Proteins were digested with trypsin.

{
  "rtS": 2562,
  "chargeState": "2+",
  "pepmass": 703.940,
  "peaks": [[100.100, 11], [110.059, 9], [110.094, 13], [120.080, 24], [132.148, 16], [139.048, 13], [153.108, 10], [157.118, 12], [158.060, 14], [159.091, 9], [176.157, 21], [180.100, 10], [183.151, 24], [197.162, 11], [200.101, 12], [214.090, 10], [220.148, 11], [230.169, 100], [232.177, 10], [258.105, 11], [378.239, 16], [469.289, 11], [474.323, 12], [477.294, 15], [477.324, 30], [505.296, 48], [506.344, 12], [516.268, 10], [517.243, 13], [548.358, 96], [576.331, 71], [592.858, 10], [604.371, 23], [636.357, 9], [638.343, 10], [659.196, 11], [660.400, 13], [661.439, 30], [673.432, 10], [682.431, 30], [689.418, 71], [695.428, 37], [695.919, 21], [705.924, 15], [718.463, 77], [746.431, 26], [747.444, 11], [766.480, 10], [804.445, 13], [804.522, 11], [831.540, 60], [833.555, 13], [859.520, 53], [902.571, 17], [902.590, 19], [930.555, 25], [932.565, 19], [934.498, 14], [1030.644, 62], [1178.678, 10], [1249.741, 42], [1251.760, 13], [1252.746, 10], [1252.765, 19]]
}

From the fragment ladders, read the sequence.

Precursor at m/z 703.940 and 2+, hence neutral mass 1405.865 Da.

y series read C-terminus first; origin at water plus a proton (19.018):
y2 477.324: +458.306 = maybe K(+229.16) + T; order not shown
y3 548.358: +71.034 = A
y4 661.439: +113.081 = L/I
y5 718.463: +57.024 = G
y6 831.540: +113.077 = L/I
y7 902.590: +71.050 = A
y8 1030.644: +128.054 = Q
Whole peptide (MH+) minus the last y ion: 376.23 = F with the terminal +229.16

b fragments, read from the N-terminus, starting with one proton (1.007):
b2 505.296: +504.289 = maybe F + Q, after taking off the terminal +229.16; order not shown
b3 576.331: +71.035 = A
b4 689.418: +113.087 = L/I
b5 746.431: +57.013 = G
b6 859.520: +113.089 = L/I
b7 930.555: +71.035 = A
The gap from the last b ion to the whole peptide (MH+, less water) is 458.31, which corresponds to maybe K(+229.16) + T; order not shown

Combined: [TMT6plex]-FQALGLA{458.306}. These steps give only the mass of each gap. Mass does not tell L from I, so L stands for either.

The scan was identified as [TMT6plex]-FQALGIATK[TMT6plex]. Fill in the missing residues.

458.306: TK[TMT6plex], 458.306 by calculation
The whole peptide comes to 1405.870 Da, against 1405.865 measured.

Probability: 99%
Assignments: [(120.080, "imm F"), (200.101, "int. QA"), (230.169, "tag ion"), (477.294, "a2"), (477.324, "y2"), (505.296, "b2"), (548.358, "y3"), (576.331, "b3"), (661.439, "y4"), (689.418, "b4"), (695.428, "p-NH3 2+"), (718.463, "y5"), (746.431, "b5"), (831.540, "y6"), (859.520, "b6"), (902.590, "y7"), (930.555, "b7"), (1030.644, "y8")]